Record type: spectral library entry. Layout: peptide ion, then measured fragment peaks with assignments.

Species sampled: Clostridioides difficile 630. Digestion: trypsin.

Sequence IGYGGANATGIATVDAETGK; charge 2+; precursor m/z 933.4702
416.2137; I=1 <y4-H2O> / 501.2455; I=1 <b6-H2O> / 505.2615; I=9 <y5> / 571.2415; I=1 / 574.2245; I=1 / 587.2498; I=4 / 588.2735; I=2 / 598.2621; I=4
601.3430; I=1 / 616.2726; I=5 <b7-NH3> / 620.2886; I=14 <y6> / 637.2592; I=2 / 669.2990; I=6 / 686.3278; I=2 <b8-H2O> / 687.3098; I=8 <b8-NH3> / 704.3359; I=2 <b8>
719.3565; I=10 <y7> / 752.3174; I=4 / 769.3627; I=2 / 770.3436; I=7 / 787.3719; I=6 <b9-H2O> / 820.4047; I=20 <y8> / 827.3671; I=5 / 844.3928; I=2 <b10-H2O>
851.3774; I=4 / 873.4301; I=7 <y9-H2O> / 891.4421; I=55 <y9> / 940.4536; I=5 / 953.4214; I=7 / 957.4784; I=7 <b11-H2O> / 1004.5257; I=13 <y10> / 1043.5391; I=3 <y11-H2O>
1061.5465; I=73 <y11> / 1085.4608; I=9 / 1144.5863; I=7 <y12-H2O> / 1155.4686; I=11 / 1162.5900; I=100 <y12> / 1173.4861; I=71 / 1215.6223; I=14 <y13-H2O> / 1233.6298; I=48 <y13>
1287.5693; I=11 / 1330.6665; I=13 / 1347.6768; I=59 <y14> / 1375.6315; I=8 / 1417.7167; I=13 / 1453.6558; I=2 / 1475.7177; I=14 / 1532.7673; I=11 <y17>
1545.6967; I=10 / 1633.7678; I=14 / 2867.1726; I=7 / 3396.4131; I=4
Probability correct: 99%

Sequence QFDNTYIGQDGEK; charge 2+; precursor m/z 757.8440
333.1768; I=6 <y3> / 373.1500; I=2 <b3-H2O> / 448.2039; I=5 <y4> / 452.1412; I=1 / 469.1680; I=1 / 470.1666; I=2 / 487.1874; I=4 / 488.1778; I=1 <b4-NH3>
532.5394; I=1 / 545.1993; I=1 / 553.2042; I=3 / 554.1924; I=2 / 559.2360; I=2 <y5-NH3> / 570.2314; I=3 / 571.2145; I=29 / 577.2604; I=1
588.2402; I=2 <b5-H2O> / 589.2257; I=8 <b5-NH3> / 597.2678; I=1 / 598.2466; I=4 / 615.2729; I=5 <y6-H2O> / 633.2839; I=100 <y6> / 671.2459; I=2 / 689.2557; I=9
706.2779; I=9 / 707.2615; I=5 / 716.2662; I=7 / 728.3566; I=7 <y7-H2O> / 733.2935; I=14 / 734.2766; I=27 / 740.8231; I=4 / 746.3676; I=83 <y7>
751.3047; I=9 <b6-H2O> / 836.3954; I=4 / 847.3588; I=6 / 864.3869; I=21 <b7-H2O> / 891.4177; I=4 <y8-H2O> / 909.4314; I=86 <y8> / 921.4051; I=5 <b8-H2O> / 992.4646; I=6 <y9-H2O>
1010.4753; I=46 <y9> / 1049.4658; I=6 <b9-H2O> / 1106.5062; I=12 <y10-H2O> / 1124.5178; I=49 <y10> / 1147.4644; I=14 / 1164.4888; I=72 <b10-H2O> / 1221.5236; I=21 <b11-H2O> / 1239.5465; I=82
1350.5612; I=20 <b12-H2O> / 1375.5345; I=2 / 1478.6473; I=15 / 1496.6635; I=54 / 1513.6151; I=5
Probability correct: 99%

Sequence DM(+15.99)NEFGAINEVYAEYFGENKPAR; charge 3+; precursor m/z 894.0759
585.3494; I=1 <y5> / 714.3899; I=1 <y6> / 771.4113; I=7 <y7> / 861.3455; I=1 / 918.4826; I=8 <y8> / 1081.5441; I=18 <y9> / 1192.5695; I=5 <y10-H2O> / 1210.5909; I=12 <y10>
1239.5664; I=2 / 1257.5781; I=2 / 1264.5913; I=2 <y11-NH3> / 1281.6285; I=31 <y11> / 1426.6953; I=1 / 1427.6740; I=4 <y12-NH3> / 1444.6830; I=43 / 1444.6877; I=1 <y12>
1526.7699; I=2 / 1543.7520; I=2 <y13> / 1543.7743; I=16 / 1672.8003; I=2 <y14> / 1769.8208; I=1 <y15-NH3> / 1786.8445; I=20 <y15> / 1899.9268; I=29 <y16> / 1970.9615; I=15 <y17>
2009.9656; I=2 <y18-H2O> / 2027.9825; I=96 <y18> / 2158.0356; I=3 <y19-NH3> / 2175.0562; I=100 <y19> / 2286.0840; I=14 <y20-H2O> / 2304.1003; I=18 <y20> / 2314.0869; I=1 / 2401.1123; I=9 <y21-NH3>
2418.1506; I=43 <y21> / 2559.1692; I=5 / 4571.1509; I=1
Probability correct: 99%

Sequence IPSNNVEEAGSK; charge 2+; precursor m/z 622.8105
362.2058; I=2 <y4> / 369.1220; I=4 / 398.2036; I=5 / 459.5289; I=2 / 491.1537; I=3 / 491.2450; I=3 <y5> / 499.5270; I=3 / 512.9390; I=2
513.3359; I=3 / 513.7799; I=2 / 517.3700; I=2 / 520.7261; I=5 / 522.1596; I=2 / 525.8497; I=2 / 527.4619; I=3 / 527.7439; I=3
531.2608; I=4 / 532.7079; I=7 / 534.3865; I=3 / 540.8018; I=3 / 543.2716; I=4 / 550.7097; I=5 / 552.2790; I=3 / 555.6145; I=2
566.2676; I=28 <y11++> / 567.7601; I=4 / 570.2551; I=25 / 570.2886; I=8 / 570.5133; I=3 / 570.7566; I=27 / 571.5334; I=2 / 571.8917; I=2
572.6694; I=2 / 573.0298; I=3 / 573.8373; I=3 / 576.3887; I=4 / 578.3159; I=3 / 578.9870; I=2 / 579.2614; I=25 / 579.3029; I=2
579.7620; I=27 / 582.7516; I=4 / 586.1982; I=3 / 587.8677; I=3 / 589.7437; I=2 / 590.0953; I=3 / 590.6055; I=2 / 590.7258; I=2
591.0204; I=5 / 591.5739; I=2 / 591.7390; I=2 / 592.4899; I=4 / 592.7731; I=2 / 595.1730; I=2 / 599.2462; I=3 / 599.5986; I=3
620.2896; I=20 <y6> / 667.3532; I=21 / 719.3585; I=23 <y7> / 827.3881; I=99 / 1034.4745; I=100 <y10> / 1092.5389; I=50 / 1244.6151; I=68 <prec> / 2946.0732; I=53
Probability correct: 99%

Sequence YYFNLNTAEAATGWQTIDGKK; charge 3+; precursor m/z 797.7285
362.1346; I=1 / 380.1450; I=1 / 493.2298; I=1 / 714.4519; I=1 / 743.3680; I=3 <y20+++> / 772.4182; I=2 <y7-NH3> / 785.4872; I=3 / 799.4324; I=2
975.5260; I=2 <y8> / 979.5694; I=6 / 1003.5604; I=3 / 1050.6045; I=9 / 1107.5583; I=3 / 1133.5925; I=8 <y10> / 1178.5946; I=3 / 1204.6329; I=8 <y11>
1217.6598; I=3 / 1259.5990; I=3 / 1275.6707; I=11 <y12> / 1321.7729; I=1 / 1439.6785; I=1 / 1475.7313; I=5 / 1475.7509; I=3 <y14> / 1533.8752; I=9
1533.8864; I=9 / 1553.7629; I=1 / 1575.8199; I=7 / 1576.7839; I=2 <y15> / 1625.7999; I=3 / 1672.8232; I=4 <y16-H2O> / 1680.9414; I=3 / 1690.8401; I=12 <y16>
1697.8324; I=2 / 1773.8618; I=7 / 1803.9230; I=7 <y17> / 1874.0248; I=5 / 1892.0402; I=100 / 1899.9456; I=2 <y18-H2O> / 1917.9659; I=15 <y18> / 2047.0127; I=12 <y19-H2O>
2065.0325; I=78 <y19> / 2228.0725; I=5 / 2533.6902; I=3 / 2780.0203; I=3 / 4913.0386; I=4
Probability correct: 99%

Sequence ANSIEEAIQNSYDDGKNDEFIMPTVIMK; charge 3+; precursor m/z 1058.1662
688.4072; I=52 <y6> / 698.2993; I=8 <b7-NH3> / 811.3840; I=20 <b8-NH3> / 819.4486; I=66 <y7> / 932.5311; I=57 <y8> / 956.4664; I=5 <b9> / 1008.9806; I=4 / 1034.4443; I=4
1053.4808; I=4 <b10-NH3> / 1079.5994; I=69 <y9> / 1081.5959; I=5 / 1115.5372; I=5 / 1190.6329; I=15 <y10-H2O> / 1197.5021; I=5 / 1208.6453; I=59 <y10> / 1221.5599; I=10
1250.5299; I=7 / 1284.5365; I=7 / 1302.5955; I=4 <b12-H2O> / 1323.6711; I=28 <y11> / 1398.5851; I=9 / 1414.5833; I=8 / 1421.6996; I=6 / 1437.7142; I=41 <y12>
1509.6124; I=10 / 1526.6494; I=12 / 1529.6169; I=10 / 1622.8213; I=21 <y14> / 1622.8364; I=11 / 1737.8610; I=11 <y15> / 1852.8828; I=9 <y16> / 2102.9839; I=22 <y18>
2199.9946; I=18 <y19-NH3> / 2217.0261; I=40 <y19> / 2222.9504; I=5 <b20-H2O> / 2239.8870; I=9 / 2276.1902; I=20 / 2311.0381; I=26 / 2326.0491; I=14 / 2328.0461; I=100 <y20-NH3>
2336.0288; I=6 <b21-H2O> / 2348.2368; I=6 / 2364.0833; I=11 / 2458.1541; I=67 <y21> / 2467.0686; I=6 <b22-H2O> / 2512.1699; I=16 <y22-NH3> / 2529.1877; I=70 <y22> / 2551.3296; I=22
2623.1838; I=11 / 2640.2236; I=33 <y23-H2O> / 2658.2451; I=43 <y23> / 2751.2622; I=5 / 2769.2656; I=54 <y24-H2O> / 2787.2908; I=48 <y24> / 2900.3489; I=13 <y25> / 2988.3870; I=10
3171.4819; I=4 / 3205.3884; I=9 / 3392.5703; I=17 / 4447.9580; I=7 / 4523.2432; I=6 / 4726.2295; I=5 / 4804.7378; I=7 / 4868.2124; I=9
Probability correct: 99%